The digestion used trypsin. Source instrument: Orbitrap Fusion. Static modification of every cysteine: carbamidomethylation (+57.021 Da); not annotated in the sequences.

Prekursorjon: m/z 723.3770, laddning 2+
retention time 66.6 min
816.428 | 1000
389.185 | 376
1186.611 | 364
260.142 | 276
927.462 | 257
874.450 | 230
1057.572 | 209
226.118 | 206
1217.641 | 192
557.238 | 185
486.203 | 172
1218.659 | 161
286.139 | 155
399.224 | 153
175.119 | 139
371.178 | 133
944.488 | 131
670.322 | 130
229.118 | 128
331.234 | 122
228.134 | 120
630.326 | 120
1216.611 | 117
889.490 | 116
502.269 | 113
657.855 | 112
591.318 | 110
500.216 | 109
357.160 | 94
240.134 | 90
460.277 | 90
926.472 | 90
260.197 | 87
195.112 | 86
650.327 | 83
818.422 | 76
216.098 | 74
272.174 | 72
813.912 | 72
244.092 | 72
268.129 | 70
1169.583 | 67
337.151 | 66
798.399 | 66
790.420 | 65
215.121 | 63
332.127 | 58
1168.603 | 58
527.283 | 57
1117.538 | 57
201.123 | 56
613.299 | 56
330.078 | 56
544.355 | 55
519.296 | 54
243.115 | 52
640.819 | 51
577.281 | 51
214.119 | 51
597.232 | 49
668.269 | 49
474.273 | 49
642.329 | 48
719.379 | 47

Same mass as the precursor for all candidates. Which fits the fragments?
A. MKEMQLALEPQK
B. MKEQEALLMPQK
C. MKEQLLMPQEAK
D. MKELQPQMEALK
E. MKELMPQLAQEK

D, MKELQPQMEALK. Match counts for b and y ions: 6 for A, 6 for B, 9 for C, 15 for D and 8 for E.

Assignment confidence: secure
Matched peaks: 816.428 is y7 | 389.185 is b3 | 1186.611 is y10 | 260.142 is b2 | 927.462 is y8-17 | 1057.572 is y9 | 226.118 is QP internal | 557.238 is PQMEA internal | 486.203 is PQME internal | 371.178 is b3-18 | 944.488 is y8 | 670.322 is PQMEAL internal | 331.234 is y3 | 630.326 is b5 | 502.269 is b4 | 657.855 is y11^2 | 591.318 is y5 | 357.160 is PQM internal | 460.277 is y4 | 926.472 is y8-18 | 260.197 is y2 | 650.327 is b11^2 | 1169.583 is y10-17 | 332.127 is MEA internal | 1168.603 is y10-18 | 613.299 is b5-17 | 243.115 is b2-17 | 474.273 is a4 | 719.379 is y6
Apparently also in the isolation window: IDVNEPTVEDSVK/2 at m/z 722.86, with 229.118 is b2 | 577.281 is y5 | 874.450 is y8 | 1117.538 is y10 | 1216.611 is y11